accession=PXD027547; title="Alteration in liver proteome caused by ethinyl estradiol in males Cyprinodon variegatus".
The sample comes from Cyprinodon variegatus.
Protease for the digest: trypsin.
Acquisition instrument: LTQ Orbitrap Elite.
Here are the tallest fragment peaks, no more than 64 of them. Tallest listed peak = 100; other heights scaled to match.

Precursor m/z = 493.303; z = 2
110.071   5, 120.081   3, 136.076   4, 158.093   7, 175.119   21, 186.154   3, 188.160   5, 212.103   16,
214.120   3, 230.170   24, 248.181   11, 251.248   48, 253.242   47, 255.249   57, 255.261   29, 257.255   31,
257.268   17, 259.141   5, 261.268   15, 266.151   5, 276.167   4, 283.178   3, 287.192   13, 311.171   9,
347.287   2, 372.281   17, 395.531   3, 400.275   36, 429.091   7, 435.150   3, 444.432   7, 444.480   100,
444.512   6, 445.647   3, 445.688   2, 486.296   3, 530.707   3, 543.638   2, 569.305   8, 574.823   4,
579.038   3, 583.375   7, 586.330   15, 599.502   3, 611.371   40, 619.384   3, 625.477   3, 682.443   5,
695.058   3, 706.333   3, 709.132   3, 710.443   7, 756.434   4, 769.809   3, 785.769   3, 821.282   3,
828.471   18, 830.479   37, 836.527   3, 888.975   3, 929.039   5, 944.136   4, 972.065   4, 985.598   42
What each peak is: 175.12 y1 | 276.17 y2 | 586.33 y5 | 287.19 b1 | 400.28 b2 | 611.37 b4 | 710.44 b5 | 158.09 y1-NH3 | 259.14 y2-NH3 | 569.31 y5-NH3 | 372.28 a2 | 583.38 a4 | 682.44 a5 | 985.60 precursor | 311.17 PNV internal | 230.17 cleaved tag
Likeliest peptide: [TMT6plex]-GLPNVTR
P(correct): 95%
Alternative assignments: none close
Molecular formula: C40[13C]4H77N12[15N]O12; Theoretical neutral mass: 984.5919 Da; Matched intensity: 32%; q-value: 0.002; Source protein: Isocitrate dehydrogenase [NADP] (A0A3Q2C9H4); Residues: 381-387